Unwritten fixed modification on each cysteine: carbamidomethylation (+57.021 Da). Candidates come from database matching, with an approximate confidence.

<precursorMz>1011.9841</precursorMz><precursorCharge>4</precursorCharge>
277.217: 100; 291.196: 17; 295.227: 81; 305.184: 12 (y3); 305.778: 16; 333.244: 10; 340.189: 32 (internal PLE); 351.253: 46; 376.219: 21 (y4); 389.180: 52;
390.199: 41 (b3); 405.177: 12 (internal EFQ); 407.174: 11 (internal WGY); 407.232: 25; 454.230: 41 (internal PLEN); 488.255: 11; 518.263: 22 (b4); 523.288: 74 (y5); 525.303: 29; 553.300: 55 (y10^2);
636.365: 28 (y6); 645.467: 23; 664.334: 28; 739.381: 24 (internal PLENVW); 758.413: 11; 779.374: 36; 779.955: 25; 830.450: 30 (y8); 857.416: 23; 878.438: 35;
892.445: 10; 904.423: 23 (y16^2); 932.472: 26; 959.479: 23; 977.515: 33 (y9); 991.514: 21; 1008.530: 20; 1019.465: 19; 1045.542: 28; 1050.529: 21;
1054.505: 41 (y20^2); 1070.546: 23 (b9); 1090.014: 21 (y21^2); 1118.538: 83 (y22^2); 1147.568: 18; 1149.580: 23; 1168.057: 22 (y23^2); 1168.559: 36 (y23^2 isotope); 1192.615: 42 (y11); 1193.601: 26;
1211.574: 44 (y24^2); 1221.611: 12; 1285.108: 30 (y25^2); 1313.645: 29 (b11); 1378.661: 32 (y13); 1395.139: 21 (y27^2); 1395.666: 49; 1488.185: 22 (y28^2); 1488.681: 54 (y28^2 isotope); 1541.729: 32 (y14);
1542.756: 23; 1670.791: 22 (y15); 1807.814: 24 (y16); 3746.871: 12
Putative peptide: LEFQPLENVWGYFSVGASGGVHEYADSQFGHIFATGK
Certainty: almost certain, 99%
Next best: -
Mods: none
Chemical formula: C188H262N46O55
Monoisotopic mass: 4043.9119 Da
Mass error: -1.1 ppm
Backbone bonds with an ion: 23 of 36
Precursor neutral mass: 4043.907 Da

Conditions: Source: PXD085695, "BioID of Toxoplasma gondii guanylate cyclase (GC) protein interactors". Sample source (organism): Toxoplasma gondii RH. Sample conditions: strain: RH; material: tachyzoites (purified from human foreskin fibroblasts); treatment: biotin 160 µM; time: 18 h; medium: D10 medium on human foreskin fibroblasts; extract: streptavidin pull-down of biotinylated proteins, on-bead trypsin digest. enzyme=trypsin. The peptides were measured on Q Exactive.